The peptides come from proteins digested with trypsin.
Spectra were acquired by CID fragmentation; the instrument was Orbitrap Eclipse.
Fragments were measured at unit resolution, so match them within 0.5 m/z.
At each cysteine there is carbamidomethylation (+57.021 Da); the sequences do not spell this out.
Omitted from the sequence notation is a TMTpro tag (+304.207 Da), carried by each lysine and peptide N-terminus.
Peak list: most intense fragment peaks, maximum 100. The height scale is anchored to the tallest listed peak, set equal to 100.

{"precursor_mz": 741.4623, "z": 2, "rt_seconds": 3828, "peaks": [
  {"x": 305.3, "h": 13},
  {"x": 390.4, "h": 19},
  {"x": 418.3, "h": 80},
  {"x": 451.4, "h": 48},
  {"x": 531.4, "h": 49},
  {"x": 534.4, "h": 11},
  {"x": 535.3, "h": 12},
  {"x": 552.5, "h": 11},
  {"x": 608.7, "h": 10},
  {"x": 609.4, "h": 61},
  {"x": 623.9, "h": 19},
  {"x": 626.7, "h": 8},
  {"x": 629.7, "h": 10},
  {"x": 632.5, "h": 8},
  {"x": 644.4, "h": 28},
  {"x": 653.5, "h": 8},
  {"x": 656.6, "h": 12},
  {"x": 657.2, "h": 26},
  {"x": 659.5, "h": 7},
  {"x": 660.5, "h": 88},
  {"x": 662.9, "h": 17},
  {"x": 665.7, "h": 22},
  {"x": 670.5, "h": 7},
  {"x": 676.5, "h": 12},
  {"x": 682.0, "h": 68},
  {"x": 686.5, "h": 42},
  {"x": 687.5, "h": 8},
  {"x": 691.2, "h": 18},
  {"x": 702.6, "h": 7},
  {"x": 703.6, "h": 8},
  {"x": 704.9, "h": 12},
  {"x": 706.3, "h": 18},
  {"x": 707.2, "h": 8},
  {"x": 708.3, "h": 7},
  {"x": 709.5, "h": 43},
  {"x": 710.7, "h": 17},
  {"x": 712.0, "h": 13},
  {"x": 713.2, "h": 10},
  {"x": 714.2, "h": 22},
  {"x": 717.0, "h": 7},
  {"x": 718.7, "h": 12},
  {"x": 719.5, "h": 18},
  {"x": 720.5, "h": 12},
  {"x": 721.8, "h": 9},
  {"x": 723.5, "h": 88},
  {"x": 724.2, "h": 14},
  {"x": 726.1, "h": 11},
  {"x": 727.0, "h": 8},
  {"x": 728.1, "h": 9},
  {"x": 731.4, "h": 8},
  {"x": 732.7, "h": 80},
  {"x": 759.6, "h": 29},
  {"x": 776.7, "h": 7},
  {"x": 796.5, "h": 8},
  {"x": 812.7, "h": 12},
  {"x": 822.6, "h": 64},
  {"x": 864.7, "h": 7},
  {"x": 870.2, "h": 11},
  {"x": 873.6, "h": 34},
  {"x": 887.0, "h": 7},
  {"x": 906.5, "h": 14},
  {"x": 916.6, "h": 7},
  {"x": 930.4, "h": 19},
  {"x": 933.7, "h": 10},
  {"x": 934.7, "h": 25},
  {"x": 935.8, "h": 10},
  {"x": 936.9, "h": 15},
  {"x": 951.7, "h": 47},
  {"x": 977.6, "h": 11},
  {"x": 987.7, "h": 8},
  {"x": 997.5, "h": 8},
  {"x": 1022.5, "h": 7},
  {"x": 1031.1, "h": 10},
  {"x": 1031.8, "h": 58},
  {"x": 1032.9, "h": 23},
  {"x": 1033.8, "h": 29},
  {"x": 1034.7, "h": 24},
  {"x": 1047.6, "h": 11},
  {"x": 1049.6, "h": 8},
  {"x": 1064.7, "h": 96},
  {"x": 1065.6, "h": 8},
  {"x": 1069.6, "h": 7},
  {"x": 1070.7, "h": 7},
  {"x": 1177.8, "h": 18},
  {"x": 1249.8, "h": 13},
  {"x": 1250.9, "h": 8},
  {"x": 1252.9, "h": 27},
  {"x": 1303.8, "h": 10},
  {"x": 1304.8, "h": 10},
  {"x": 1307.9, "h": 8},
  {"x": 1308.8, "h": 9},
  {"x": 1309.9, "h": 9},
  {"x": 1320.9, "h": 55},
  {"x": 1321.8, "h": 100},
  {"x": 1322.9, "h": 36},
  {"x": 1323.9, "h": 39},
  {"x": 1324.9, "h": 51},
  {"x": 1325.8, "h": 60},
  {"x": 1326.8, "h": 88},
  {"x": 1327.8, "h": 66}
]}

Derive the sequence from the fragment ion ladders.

A precursor at m/z 741.4623 with charge 2+ means a neutral mass of 1480.910 Da.

The y-ion series, read from the C-terminus, with a start of 19.018 (water plus a proton):
y1 451.4: +432.4 = K(+304.21)
y2 552.5: +101.1 = T
y3 609.4: +56.9 = G
y4 723.5: +114.1 = N
y5 822.6: +99.1 = V
y6 951.7: +129.1 = E
y7 1064.7: +113.0 = L/I
Delta (MH+ - last y): 417.2 = L/I with the terminal +304.21

The b ions, taken from the N-terminus, build up from a proton (1.007):
b1 418.3: +417.3 = L/I with the terminal +304.21
b2 531.4: +113.1 = L/I
b3 660.5: +129.1 = E
b4 759.6: +99.1 = V
b5 873.6: +114.0 = N
b7 1031.8: +158.2 = a gap that fits A + S, or G + T (order open)
Interval from the last b ion to the full peptide (MH+ less H2O): 432.1 = K(+304.21)

Match = LLEVNGTK, mass (calc.) = 1480.911 Da. The steps do not tell L from I, so the letters chosen there are not shown by the ladders.

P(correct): 0.99
Labelled peaks: a1 390.4 | b1 418.3 | y1 451.4 | b2 531.4 | y2-18 534.4 | y2 552.5 | y3 609.4 | a3 632.5 | b3 660.5 | y4 723.5 | prec-18^2 732.7 | b4 759.6 | y5 822.6 | b5 873.6 | y6 951.7 | b7 1031.8 | b7 isotope 1032.9 | y7-17 1047.6 | y7 1064.7 | y7 isotope 1065.6